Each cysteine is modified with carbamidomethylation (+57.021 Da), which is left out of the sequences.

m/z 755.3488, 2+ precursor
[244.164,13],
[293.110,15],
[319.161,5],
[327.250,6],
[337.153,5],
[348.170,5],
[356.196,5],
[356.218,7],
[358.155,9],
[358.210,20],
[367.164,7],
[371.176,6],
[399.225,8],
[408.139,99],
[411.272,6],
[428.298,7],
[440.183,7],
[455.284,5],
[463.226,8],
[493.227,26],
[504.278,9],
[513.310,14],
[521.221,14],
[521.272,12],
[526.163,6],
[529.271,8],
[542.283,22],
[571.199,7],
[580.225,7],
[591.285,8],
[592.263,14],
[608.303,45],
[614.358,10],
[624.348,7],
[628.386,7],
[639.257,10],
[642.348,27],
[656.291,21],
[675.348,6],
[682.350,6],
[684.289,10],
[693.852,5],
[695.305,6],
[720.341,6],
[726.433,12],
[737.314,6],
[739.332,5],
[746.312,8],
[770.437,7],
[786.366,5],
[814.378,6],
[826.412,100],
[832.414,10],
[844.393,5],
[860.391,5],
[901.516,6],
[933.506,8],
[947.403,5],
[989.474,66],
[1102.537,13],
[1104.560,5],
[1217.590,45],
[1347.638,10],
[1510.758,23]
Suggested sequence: YEDLYAFSYNPK (0.99)
Elemental formula: C72H96N14O22 | Theoretical neutral mass: 1508.6824 Da | Mass error: +0.5 ppm | Explained intensity: 57% | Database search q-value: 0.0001 | Precursor neutral mass: 1508.683 Da
Marked peaks:
  826.412 y7
  408.139 b3
  989.474 y8
  1217.590 y10
  608.303 y5
  493.227 a4
  656.291 a5
  358.210 y3
  293.110 b2
  521.221 b4
  1102.537 y9
  244.164 y2
  521.272 y4
  684.289 b5
  591.285 y5-NH3
  737.314 b6-H2O

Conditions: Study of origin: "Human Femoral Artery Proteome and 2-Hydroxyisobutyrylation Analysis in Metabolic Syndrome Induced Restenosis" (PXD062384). Species: Homo sapiens. The proteins had been digested by trypsin. What were the spectra measured on? timsTOF Pro. The software merged each recognised isotope cluster into one peak at charge 1.